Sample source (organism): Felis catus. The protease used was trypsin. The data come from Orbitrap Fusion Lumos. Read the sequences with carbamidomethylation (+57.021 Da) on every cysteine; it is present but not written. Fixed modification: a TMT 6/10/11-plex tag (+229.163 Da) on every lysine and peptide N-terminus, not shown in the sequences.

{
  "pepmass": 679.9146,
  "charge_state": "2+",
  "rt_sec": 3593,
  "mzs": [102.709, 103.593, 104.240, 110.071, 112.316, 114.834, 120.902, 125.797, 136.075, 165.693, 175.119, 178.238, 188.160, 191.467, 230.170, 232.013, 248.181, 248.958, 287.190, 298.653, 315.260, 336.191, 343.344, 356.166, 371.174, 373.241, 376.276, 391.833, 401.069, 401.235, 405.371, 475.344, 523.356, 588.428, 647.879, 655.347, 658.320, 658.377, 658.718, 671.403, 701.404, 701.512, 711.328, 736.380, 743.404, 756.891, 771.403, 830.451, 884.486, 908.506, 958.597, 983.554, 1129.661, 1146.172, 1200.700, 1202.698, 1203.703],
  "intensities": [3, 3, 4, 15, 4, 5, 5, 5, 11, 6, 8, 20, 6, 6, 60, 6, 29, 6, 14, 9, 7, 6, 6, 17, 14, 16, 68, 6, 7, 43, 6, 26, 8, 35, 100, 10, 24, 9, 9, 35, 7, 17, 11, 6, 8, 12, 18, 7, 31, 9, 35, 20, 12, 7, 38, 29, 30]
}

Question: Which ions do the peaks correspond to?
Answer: y1 at 376.28, cleaved tag at 230.17, b2 at 401.24, y6 at 958.60, y3 at 588.43, precursor-NH3++ at 671.40, b6 at 884.49, y2 at 475.34, b4 at 658.32, b7 at 983.55, b5 at 771.40, y4 at 701.51, a2 at 373.24, b1 at 287.19, int. PCI at 371.17, a5 at 743.40

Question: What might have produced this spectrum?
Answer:
#1 GNPCILVK	very high

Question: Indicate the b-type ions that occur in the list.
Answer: b1, b2, b4, b5, b6 and b7.